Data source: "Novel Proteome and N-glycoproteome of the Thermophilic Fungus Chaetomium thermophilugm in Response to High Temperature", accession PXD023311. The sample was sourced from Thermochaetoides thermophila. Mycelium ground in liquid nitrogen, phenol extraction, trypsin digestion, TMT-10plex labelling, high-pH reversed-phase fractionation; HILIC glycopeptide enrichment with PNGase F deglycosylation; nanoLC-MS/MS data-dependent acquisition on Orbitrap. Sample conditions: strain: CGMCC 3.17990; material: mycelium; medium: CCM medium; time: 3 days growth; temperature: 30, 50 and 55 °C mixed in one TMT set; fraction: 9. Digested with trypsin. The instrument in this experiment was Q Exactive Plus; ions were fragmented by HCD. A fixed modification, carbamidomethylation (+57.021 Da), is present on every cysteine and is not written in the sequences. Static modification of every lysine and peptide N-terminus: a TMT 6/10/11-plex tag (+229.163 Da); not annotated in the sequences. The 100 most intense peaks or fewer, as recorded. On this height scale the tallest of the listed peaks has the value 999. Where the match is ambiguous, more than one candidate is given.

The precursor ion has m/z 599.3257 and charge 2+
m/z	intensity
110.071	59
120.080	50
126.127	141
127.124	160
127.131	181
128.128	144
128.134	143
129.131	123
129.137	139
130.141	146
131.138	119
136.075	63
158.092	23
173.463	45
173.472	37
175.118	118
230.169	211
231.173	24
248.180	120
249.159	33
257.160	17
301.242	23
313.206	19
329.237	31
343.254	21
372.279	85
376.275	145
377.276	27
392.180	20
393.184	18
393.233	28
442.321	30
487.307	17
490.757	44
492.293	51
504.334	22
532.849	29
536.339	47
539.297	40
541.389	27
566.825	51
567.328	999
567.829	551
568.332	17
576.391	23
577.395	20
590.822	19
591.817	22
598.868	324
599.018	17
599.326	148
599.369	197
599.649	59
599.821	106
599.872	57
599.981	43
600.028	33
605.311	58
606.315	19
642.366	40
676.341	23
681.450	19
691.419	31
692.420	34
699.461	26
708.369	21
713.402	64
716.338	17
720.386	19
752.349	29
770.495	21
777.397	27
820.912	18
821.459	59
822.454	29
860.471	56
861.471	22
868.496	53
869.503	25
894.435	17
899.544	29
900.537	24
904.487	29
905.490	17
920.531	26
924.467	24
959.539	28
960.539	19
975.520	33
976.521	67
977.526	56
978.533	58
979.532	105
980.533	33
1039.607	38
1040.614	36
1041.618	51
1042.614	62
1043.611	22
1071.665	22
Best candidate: M(+15.99)ISEAFVR (highly likely, 90%)
Mods: oxidation on M1
Chemical formula: C50[13C]4H89N12[15N]O15S
Precursor mass error: -4.8 ppm
Bond coverage: 6 of 7
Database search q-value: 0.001
Protein match: Reductase-like protein (CTHT_0051580, G0SDF3)
Taxon: Chaetomium thermophilum
Observed mass: 1196.637 Da
Stretches of unproven order: S3-E4
Peak annotations: imm F at 120.08; reporter ion at 126.13; reporter ion at 127.12; reporter ion at 127.13; reporter ion at 128.13; reporter ion at 128.13; reporter ion at 129.13; reporter ion at 129.14; reporter ion at 130.14; reporter ion at 131.14; y1-NH3+ at 158.09; y1+ at 175.12; tag ion at 230.17; tag ion 13C at 231.17; y2-NH3+ at 257.16; y4+ at 492.29; prec-CH4SO++ at 567.33; prec-CH4SO++ 13C at 567.83; prec-CH4SO++ 13C2 at 568.33; prec-NH3++ at 590.82; prec++ at 599.33; b4-CH4SO+ at 642.37; y6+ at 708.37; b5-CH4SO+ at 713.40; b5+ at 777.40; y7+ at 821.46; b6-CH4SO+ at 860.47; b6-CH4SO+ 13C at 861.47; b6+ at 924.47; b7-CH4SO+ at 959.54; b7-CH4SO+ 13C at 960.54